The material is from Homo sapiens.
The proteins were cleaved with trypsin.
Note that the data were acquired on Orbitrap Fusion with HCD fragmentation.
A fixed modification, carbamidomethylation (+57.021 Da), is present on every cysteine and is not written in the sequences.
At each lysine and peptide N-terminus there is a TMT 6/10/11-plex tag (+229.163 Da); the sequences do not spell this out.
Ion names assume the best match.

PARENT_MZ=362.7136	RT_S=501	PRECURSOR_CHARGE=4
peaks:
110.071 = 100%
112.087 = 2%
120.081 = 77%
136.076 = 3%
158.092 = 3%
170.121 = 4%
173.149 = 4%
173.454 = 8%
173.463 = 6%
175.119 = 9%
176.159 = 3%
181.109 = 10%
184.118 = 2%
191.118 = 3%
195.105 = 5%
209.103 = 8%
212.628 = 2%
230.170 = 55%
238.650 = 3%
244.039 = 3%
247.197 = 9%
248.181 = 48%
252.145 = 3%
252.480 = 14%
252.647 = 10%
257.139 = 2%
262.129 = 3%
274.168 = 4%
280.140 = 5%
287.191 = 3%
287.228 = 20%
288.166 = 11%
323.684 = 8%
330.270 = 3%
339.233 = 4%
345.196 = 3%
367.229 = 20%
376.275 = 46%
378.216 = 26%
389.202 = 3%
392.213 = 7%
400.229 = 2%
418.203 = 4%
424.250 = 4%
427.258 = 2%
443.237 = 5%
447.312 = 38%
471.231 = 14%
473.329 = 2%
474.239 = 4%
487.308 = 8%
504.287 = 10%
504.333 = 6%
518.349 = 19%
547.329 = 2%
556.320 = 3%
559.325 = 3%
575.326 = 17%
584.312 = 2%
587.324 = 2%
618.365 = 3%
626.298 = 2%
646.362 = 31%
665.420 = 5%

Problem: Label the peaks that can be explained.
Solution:
- y1, 376.275
- y2, 447.312
- y3, 518.349
- y4, 665.420
- b1, 367.229
- b1(2+), 184.118
- b2, 504.287
- b2(2+), 252.647
- b3, 575.326
- b3(2+), 288.166
- b4, 646.362
- b4(2+), 323.684
- b5(2+), 392.213
- a1, 339.233
- a3, 547.329
- a4, 618.365
- int. HA-CO, 181.109
- int. HA, 209.103
- int. HAA, 280.140
- Imm-H, 110.071
- Imm-F, 120.081
- cleaved tag, 230.170

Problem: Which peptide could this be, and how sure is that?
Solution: HHAAHFAAK
Probability: 99%